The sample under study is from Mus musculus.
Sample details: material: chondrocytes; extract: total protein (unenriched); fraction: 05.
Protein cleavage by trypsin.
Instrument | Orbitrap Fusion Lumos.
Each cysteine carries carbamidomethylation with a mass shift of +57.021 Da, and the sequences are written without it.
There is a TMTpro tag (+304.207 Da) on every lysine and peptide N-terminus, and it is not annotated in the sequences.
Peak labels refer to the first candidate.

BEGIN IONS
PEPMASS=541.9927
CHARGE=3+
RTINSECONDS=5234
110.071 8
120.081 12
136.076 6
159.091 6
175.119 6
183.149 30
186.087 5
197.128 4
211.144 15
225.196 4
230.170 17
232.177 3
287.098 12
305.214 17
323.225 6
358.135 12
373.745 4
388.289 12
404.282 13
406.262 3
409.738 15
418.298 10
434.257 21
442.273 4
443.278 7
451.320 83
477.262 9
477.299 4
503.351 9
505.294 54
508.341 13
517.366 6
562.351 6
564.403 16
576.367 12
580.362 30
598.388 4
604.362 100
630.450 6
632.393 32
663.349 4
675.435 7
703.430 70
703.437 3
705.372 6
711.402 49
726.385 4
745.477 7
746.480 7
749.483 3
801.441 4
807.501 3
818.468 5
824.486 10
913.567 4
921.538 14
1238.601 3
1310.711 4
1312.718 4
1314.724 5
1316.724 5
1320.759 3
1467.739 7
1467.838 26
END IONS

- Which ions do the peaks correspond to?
  451.320 -> y1 | 580.362 -> y2 | 711.402 -> y3 | 824.486 -> y4 | 921.538 -> y5 | 434.257 -> b1 | 505.294 -> b2 | 604.362 -> b3 | 703.430 -> b4 | 913.567 -> b6 | 562.351 -> y2-H2O | 406.262 -> a1 | 477.299 -> a2 | 576.367 -> a3 | 675.435 -> a4 | 183.149 -> int PI-CO | 197.128 -> int VP | 211.144 -> int PI | 305.214 -> whole tag

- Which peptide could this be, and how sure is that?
  EAVVPIMEK - confident